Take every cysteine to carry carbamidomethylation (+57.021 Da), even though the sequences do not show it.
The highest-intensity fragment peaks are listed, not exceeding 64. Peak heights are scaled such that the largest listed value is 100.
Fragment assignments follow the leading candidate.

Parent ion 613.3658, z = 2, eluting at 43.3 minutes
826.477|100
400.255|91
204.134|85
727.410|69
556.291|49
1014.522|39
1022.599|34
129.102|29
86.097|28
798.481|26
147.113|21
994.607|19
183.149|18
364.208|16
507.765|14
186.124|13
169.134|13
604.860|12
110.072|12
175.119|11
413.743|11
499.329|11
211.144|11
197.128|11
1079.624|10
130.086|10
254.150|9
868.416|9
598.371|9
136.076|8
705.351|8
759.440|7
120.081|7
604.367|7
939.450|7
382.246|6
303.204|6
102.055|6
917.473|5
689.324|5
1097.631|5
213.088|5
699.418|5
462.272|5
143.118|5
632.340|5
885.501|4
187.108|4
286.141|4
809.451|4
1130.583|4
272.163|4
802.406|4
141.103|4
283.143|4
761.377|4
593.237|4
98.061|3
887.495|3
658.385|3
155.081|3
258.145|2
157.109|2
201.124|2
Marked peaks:
- 86.10: imm. L/I
- 102.06: imm. E
- 129.10: y1-H2O
- 130.09: y1-NH3
- 147.11: y1
- 169.13: internal-VP-CO
- 186.12: y2-H2O
- 187.11: y2-NH3
- 197.13: internal-VP
- 204.13: y2
- 254.15: internal-PVG
- 303.20: y3
- 364.21: b7 2+
- 382.25: y4-H2O
- 400.26: y4
- 413.74: b8 2+
- 462.27: b9 2+
- 598.37: b6
- 604.37: precursor-H2O 2+
- 604.86: precursor-NH3 2+
- 699.42: a7
- 727.41: b7
- 798.48: a8
- 809.45: b8-NH3
- 826.48: b8
- 994.61: a10
- 1022.60: b10
- 1079.62: b11
Peptide: RTGAIVEVPVGK (prob. 0.99)
Chemical formula: C54H96N16O16; Calculated monoisotopic mass: 1224.7190 Da; Precursor error: -1.6 ppm; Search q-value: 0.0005; Observed mass: 1224.717 Da; Residues whose order the peaks leave open: R1-V6

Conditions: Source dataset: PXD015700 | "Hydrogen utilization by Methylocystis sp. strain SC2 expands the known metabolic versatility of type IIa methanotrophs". Sample species: Methylocystis hydrogenophila. The sample: strain: SC2; material: cells. Proteins were proteolysed with trypsin. What were the spectra measured on? Q Exactive.